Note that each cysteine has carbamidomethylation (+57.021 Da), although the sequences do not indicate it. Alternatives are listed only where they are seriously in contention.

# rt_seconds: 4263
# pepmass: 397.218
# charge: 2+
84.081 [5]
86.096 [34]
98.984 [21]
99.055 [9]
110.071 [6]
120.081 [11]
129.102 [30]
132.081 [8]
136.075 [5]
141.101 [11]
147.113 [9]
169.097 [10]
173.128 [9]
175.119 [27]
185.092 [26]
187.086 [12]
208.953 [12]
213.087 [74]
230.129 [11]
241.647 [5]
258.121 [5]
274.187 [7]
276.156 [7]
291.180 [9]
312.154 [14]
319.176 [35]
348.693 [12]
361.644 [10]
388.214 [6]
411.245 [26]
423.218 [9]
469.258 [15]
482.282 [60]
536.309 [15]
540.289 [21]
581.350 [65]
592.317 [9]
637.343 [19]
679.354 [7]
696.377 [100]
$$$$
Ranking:
1. PDVAHVR 99%
Mods: none | Bonds covered: 6 of 6 | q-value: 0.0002 | Cleavage: one end was not made by the enzyme | Residues whose order the peaks leave open: none
What each peak is: y1 (175.119), y2 (274.187), y3 (411.245), y4 (482.282), y4^2 (241.647), y5 (581.350), y5^2 (291.180), y6 (696.377), y6^2 (348.693), b2 (213.087), b3 (312.154), y6-NH3 (679.354), a2 (185.092), precursor-H2O^2 (388.214), immonium H (110.071)

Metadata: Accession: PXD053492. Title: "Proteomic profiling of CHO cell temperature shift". The sample originates from Cricetulus griseus. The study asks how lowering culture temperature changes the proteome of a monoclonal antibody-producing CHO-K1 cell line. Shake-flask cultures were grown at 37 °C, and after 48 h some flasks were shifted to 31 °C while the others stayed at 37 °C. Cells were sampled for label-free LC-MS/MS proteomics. The sample: strain: CHO-K1 (monoclonal antibody producing); material: cells; medium: SFM-II; treatment: 37 °C (no shift). The proteins had been digested by trypsin. MS2 spectra: HCD, acquired on Orbitrap Eclipse.